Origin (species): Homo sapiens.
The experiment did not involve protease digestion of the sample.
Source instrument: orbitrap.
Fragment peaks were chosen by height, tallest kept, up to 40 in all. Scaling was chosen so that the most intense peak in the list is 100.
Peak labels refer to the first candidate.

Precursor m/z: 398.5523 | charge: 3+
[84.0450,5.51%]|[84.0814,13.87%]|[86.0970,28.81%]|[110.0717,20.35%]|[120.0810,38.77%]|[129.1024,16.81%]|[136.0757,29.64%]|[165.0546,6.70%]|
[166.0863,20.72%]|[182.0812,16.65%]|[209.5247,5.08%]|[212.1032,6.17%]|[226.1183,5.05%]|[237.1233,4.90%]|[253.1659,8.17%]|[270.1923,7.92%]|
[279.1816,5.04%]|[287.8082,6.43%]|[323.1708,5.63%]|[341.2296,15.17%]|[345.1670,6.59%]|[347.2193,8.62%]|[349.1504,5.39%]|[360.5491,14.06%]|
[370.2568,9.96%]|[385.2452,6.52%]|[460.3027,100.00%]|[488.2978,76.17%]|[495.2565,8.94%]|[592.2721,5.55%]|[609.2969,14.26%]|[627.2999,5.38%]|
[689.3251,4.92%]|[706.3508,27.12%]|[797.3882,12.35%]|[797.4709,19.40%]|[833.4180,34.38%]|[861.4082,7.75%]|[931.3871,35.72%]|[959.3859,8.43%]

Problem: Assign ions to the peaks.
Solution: 460.3027 a4 | 488.2978 b4 | 120.0810 imm(F) | 136.0757 imm(Y) | 86.0970 imm(L/I) | 706.3508 y6 | 182.0812 y1 | 341.2296 b3 | 609.2969 y5 | 84.0814 imm(K-NH3) | 495.2565 y4 | 253.1659 b2-NH3 | 270.1923 b2 | 345.1670 y6-NH3++ | 212.1032 int(PN) | 592.2721 y5-NH3 | 84.0450 imm(Q-NH3) | 349.1504 y3-H2O | 689.3251 y6-NH3

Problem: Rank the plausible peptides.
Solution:
- IRAFPNKQGY 0.99

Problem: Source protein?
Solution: Mitotic checkpoint protein BUB3 (BUB3, O43684), residues 185 to 194.

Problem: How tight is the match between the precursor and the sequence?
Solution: Calculation gives m/z 398.5524, hence an error of -0.2 ppm.

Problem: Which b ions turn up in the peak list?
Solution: b2, b3 and b4.